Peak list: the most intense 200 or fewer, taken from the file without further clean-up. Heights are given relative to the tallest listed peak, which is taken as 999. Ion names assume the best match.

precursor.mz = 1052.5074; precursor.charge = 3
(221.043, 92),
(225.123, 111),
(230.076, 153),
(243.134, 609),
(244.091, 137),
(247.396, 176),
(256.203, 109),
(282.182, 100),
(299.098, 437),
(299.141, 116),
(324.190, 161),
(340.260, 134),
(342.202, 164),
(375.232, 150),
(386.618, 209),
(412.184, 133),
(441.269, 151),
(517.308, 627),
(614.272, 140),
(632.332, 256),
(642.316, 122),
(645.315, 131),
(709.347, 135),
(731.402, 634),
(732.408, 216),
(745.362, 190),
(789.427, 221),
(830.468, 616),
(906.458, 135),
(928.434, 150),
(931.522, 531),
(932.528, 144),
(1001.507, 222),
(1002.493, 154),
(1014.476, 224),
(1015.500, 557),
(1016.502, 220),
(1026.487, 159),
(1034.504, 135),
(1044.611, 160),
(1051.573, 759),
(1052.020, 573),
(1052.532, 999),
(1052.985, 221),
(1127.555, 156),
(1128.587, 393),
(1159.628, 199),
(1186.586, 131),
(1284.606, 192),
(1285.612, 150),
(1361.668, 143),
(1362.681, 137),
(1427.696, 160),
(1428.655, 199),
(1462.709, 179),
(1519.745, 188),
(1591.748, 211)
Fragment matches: y3 375.232, y5 517.308, y6 632.332, y7 731.402, y8 830.468, y9 931.522, y10 1044.611, y11 1159.628, y13 1361.668, y15 1519.745, b2 230.076, b3-H2O 299.098, b4-H2O 412.184, internal IE-H2O 225.123, internal IE 243.134, y7 isotope 732.408, y9 isotope 932.528, y13 isotope 1362.681
Suggested sequence: NDSLYGISNIDTTIEGTSDDLTVVDAASLR
Conf.: 90%
Alternatives: none found
Modifications: none
Matched intensity: 38%
Bonds covered: 11 of 29
Protein: Isoform 4 of Mitochondrial fission factor (MFF, Q9GZY8-4)
Location: 144-173
Taxon: Homo sapiens

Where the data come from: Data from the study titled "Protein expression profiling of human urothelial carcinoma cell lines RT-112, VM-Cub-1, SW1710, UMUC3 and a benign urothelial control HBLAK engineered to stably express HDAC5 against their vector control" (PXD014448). Derived from Homo sapiens. Experimental condition: strain: HBLAK; material: cultured cells; genotype: empty vector control; health: benign urothelial; medium: CnT-Prime epithelial culture medium. Proteins were subjected to digestion with trypsin. Mass spectrometer Q Exactive, fragmentation HCD.